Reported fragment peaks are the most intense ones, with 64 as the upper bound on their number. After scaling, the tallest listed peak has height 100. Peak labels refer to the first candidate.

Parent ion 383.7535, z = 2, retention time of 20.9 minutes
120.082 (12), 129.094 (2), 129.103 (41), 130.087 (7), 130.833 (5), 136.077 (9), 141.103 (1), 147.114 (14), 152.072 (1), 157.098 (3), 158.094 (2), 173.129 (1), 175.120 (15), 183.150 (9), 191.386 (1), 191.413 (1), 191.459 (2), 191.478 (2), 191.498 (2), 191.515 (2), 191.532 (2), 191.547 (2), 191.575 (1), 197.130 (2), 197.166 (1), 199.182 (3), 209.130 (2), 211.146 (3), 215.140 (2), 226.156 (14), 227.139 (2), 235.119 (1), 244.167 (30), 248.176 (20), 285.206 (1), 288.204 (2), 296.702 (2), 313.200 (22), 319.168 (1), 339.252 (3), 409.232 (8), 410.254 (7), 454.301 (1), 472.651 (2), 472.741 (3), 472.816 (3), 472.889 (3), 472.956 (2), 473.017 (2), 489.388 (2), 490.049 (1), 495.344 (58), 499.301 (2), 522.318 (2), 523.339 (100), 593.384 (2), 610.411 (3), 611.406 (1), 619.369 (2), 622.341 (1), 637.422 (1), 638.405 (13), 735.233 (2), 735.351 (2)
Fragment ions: 147.114 is y1 +K, 244.167 is y2 +P, 454.301 is y4 +PL, 610.411 is y5 +R, 157.098 is b2 +GV, 313.200 is b3 +R, 410.254 is b4 +P, 523.339 is b5 +L, 130.087 is y1-17, 226.156 is y2-18, 227.139 is y2-17, 593.384 is y5-17, 129.103 is a2, 285.206 is a3, 495.344 is a5, 183.150 is PL-28 internal, 211.146 is PL internal
Likeliest peptide: GVRPLPK
How sure: 95%
Other candidates: -
Modified residues: none; Elemental formula: C35H63N11O8; Theoretical neutral mass: 765.4861 Da; Precursor error: +8.3 ppm; Intensity explained: 68%; Cleavages seen: 5 of 6; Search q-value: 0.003; Source protein: Structure-specific endonuclease subunit SLX4 (SLX4, Q8IY92); Location: 1582-1588

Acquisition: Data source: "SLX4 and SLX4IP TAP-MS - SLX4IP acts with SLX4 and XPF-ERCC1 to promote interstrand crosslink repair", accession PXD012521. The sample originates from Homo sapiens. Conditions of this sample: strain: HEK293T; material: cells; treatment: untreated; extract: tandem affinity purification (streptavidin and S-protein beads). The protease used was trypsin. Mass spectrometer Q Exactive, fragmentation HCD.